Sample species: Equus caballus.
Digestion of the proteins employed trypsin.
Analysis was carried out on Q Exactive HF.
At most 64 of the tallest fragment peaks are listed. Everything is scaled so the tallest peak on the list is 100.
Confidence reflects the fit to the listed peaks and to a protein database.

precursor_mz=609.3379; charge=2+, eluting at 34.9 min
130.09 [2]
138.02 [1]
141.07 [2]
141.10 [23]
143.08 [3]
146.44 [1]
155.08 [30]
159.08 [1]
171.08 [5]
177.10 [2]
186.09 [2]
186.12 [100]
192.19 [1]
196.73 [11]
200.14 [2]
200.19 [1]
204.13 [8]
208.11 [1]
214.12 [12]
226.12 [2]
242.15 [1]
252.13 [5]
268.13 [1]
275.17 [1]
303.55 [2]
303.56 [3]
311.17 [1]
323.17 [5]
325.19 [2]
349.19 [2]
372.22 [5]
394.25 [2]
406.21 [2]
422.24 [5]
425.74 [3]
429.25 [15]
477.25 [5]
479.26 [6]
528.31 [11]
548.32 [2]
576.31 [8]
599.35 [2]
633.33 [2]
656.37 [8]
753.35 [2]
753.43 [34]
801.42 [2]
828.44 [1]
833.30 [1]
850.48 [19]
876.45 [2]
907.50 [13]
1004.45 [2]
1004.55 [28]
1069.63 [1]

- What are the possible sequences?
  GPPGPAGVVGPQGK, 95%

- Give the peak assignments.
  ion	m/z
y1-NH3	130.09
b2	155.08
y2-H2O	186.12
y2	204.13
b3	252.13
b5	406.21
y4	429.25
b6	477.25
b8	633.33

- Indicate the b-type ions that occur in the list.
  b2, b3, b5, b6 and b8.

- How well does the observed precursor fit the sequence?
  Using the theoretical m/z of 609.3355, one obtains an error of +4.0 ppm.